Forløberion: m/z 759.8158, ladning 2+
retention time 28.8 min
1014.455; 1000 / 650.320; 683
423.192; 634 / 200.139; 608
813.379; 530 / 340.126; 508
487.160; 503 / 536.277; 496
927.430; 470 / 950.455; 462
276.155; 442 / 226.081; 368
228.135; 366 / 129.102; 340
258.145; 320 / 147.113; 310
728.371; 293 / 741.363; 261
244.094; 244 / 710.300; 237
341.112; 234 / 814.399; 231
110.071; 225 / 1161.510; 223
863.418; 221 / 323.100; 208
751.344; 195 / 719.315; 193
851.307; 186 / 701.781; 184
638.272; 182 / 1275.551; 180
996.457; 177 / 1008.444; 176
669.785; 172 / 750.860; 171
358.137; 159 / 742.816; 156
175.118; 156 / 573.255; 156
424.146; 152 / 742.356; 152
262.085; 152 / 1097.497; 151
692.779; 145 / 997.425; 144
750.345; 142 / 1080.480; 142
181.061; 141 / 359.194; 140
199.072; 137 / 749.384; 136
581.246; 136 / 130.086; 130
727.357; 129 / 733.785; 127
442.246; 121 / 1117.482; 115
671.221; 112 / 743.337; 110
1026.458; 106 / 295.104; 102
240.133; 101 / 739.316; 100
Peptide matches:
1. ENNM[Oxidation]SNYNLM[Oxidation]EK, probability 0.99
Modifications: oxidation on M4 and oxidation on M10; Error: +2.9 ppm; Intensity explained: 66%; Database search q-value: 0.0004; Protein match: Sulfotransferase 2A6 (Sult2a6, P22789); Neutral mass: 1517.617 Da
Peak annotations: 1014.455 -> y8, 650.320 -> y5, 423.192 -> y3, 200.139 -> int NL-28, 813.379 -> y6, 340.126 -> b3-18, 487.160 -> b4-18, 536.277 -> y4, 927.430 -> y7, 950.455 -> y8-64, 276.155 -> y2, 226.081 -> b2-18, 228.135 -> int NL, 129.102 -> y1-18, 258.145 -> y2-18, 147.113 -> y1, 244.094 -> b2, 341.112 -> b3-17, 1161.510 -> y9, 851.307 -> b7-18, 638.272 -> y10(2+), 1275.551 -> y10, 996.457 -> y8-18, 358.137 -> b3, 262.085 -> int NM[Oxidation], 1097.497 -> y9-64, 997.425 -> y8-17, 359.194 -> y3-64, 749.384 -> y6-64, 581.246 -> y9(2+), 130.086 -> y1-17

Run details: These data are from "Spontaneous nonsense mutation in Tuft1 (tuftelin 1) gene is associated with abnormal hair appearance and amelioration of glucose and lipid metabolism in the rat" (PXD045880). Sampled organism(s): Rattus norvegicus. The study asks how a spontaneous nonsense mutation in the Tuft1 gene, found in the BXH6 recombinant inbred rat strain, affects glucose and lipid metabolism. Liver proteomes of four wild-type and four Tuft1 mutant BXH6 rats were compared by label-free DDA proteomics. The digest was prepared with trypsin. These are HCD spectra acquired on Orbitrap Exploris 480.